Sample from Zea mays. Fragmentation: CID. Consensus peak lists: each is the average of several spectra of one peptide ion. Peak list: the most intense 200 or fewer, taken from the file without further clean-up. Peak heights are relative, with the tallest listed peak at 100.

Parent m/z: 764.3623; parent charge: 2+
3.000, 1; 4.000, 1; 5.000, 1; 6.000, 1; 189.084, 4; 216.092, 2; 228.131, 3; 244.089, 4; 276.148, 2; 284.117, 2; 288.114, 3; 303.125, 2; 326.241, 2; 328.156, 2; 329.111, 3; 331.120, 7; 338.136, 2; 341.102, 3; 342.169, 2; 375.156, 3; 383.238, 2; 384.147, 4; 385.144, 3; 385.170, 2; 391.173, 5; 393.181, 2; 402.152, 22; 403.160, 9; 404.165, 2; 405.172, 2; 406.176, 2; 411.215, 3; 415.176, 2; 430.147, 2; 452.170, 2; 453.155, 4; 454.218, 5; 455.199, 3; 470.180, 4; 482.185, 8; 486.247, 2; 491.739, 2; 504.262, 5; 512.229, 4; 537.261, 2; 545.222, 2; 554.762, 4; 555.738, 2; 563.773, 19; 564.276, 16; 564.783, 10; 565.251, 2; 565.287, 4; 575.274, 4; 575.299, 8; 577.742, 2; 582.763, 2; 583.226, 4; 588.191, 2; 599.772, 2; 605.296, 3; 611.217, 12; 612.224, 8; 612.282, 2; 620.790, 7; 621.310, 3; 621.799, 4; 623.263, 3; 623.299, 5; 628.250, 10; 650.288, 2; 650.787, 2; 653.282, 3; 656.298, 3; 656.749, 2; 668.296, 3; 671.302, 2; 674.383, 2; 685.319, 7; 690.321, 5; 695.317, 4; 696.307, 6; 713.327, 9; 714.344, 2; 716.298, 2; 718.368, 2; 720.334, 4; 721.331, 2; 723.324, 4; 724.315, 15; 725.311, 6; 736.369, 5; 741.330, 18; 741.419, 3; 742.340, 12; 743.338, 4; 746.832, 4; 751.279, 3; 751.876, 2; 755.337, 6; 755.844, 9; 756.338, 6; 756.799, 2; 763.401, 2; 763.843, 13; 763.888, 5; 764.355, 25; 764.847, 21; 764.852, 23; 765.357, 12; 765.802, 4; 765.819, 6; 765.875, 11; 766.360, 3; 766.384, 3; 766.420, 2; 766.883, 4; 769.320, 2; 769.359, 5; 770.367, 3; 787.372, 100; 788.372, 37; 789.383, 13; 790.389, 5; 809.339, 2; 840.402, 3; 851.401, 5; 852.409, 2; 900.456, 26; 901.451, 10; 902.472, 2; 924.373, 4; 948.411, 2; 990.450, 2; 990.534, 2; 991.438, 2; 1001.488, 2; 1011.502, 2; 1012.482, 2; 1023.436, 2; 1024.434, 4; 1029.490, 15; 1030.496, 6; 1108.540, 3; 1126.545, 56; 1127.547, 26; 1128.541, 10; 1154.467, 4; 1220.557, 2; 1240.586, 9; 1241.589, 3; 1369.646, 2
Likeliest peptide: ASENPELPDALDEK
Posterior probability: 0.99
Matched intensity: 75%
Annotation:
- y2, 276.148
- y3, 391.173
- y4, 504.262
- y5, 575.299
- y6, 690.321
- y7, 787.372
- y8, 900.456
- y9, 1029.490
- y10, 1126.545
- y10²⁺, 563.773
- y11, 1240.586
- y11²⁺, 620.790
- y12, 1369.646
- y12²⁺, 685.319
- b3, 288.114
- b4, 402.152
- b6, 628.250
- b7, 741.330
- b10, 1024.434
- y4-H2O, 486.247
- y7-H2O, 769.359
- y9-H2O, 1011.502
- y9-NH3, 1012.482
- y10-H2O, 1108.540
- y10-H2O²⁺, 554.762
- y11-NH3²⁺, 612.282
- y13-NH3²⁺, 720.334
- b4-H2O, 384.147
- b5-NH3, 482.185
- b6-NH3, 611.217
- b7-H2O, 723.324
- b7-NH3, 724.315
- a7, 713.327
- p-H2O²⁺, 755.337
- p-NH3²⁺, 755.844
- p²⁺, 764.355
- int EN-CO, 216.092
- int EN, 244.089
- int PDA, 284.117
- int SEN, 331.120
- int DALD, 415.176
- int NPEL, 454.218
- int ENPE, 470.180
- int PDALD, 512.229
- int PELPDA, 623.299
- b4 13C, 403.160
- b4 13C2, 404.165
- y10²⁺ 13C, 564.276
- y10²⁺ 13C2, 564.783
- y10²⁺ 13C3, 565.287
- b6-NH3 13C, 612.224
- b7-NH3 13C, 725.311
- b7 13C, 742.340
- b7 13C2, 743.338
- p-NH3²⁺ 13C, 756.338
- p²⁺ 13C, 764.847
- p²⁺ 13C, 764.852
- p²⁺ 13C2, 765.357
- y7-H2O 13C, 770.367
- y7 13C, 788.372
- y7 13C2, 789.383
- y7 13C3, 790.389
- y8 13C, 901.451
- y9 13C, 1030.496
- y10 13C, 1127.547
- y10 13C2, 1128.541
- y11 13C, 1241.589